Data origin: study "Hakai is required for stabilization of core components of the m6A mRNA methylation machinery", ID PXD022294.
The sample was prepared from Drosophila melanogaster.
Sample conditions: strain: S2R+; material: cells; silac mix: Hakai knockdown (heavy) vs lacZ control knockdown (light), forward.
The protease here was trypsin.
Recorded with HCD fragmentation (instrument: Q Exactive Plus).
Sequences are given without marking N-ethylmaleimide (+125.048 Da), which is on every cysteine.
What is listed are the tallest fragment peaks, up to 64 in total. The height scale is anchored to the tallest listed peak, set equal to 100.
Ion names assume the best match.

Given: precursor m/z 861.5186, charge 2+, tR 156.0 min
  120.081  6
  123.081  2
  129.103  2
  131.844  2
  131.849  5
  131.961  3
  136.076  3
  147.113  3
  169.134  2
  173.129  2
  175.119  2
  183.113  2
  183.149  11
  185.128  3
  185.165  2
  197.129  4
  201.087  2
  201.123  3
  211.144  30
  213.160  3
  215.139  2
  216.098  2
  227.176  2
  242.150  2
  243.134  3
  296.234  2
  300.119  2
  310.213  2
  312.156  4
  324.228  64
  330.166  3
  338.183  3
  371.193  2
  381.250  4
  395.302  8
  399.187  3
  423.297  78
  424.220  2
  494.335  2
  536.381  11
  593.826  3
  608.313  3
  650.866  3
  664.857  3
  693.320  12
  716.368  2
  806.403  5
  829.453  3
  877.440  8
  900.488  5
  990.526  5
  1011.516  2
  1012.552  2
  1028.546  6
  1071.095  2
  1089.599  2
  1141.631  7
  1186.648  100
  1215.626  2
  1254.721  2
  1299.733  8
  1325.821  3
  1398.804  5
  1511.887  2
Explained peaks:
136.076	imm. Y
169.134	internal PV-CO
175.119	y1
183.149	a2
185.128	internal LA
185.165	internal IV-CO
197.129	internal PV
211.144	b2
213.160	internal IV
227.176	internal LI
296.234	a3
310.213	internal VIP
324.228	b3
338.183	y2
381.250	internal PVLA
395.302	a4
423.297	b4
494.335	internal PVLAI
536.381	b5
593.826	y10++
693.320	y5
806.403	y6
877.440	y7
990.526	y8
1089.599	y9
1186.648	y10
1299.733	y11
1398.804	y12
1511.887	y13
Putative peptide: (+26.02)-ALIVIPVLAIPEEYR [fairly high]
Theoretical neutral mass: 1721.0127 Da
Mass error: +5.7 ppm
Matched intensity: 79%
Protein match: Splicing factor SRp54 (Srp54, O61646)
Residues: 80-94
Species: Drosophila melanogaster
Precursor neutral mass: 1721.023 Da
Order not fixed by the main ion series: A1-L2, P11-E13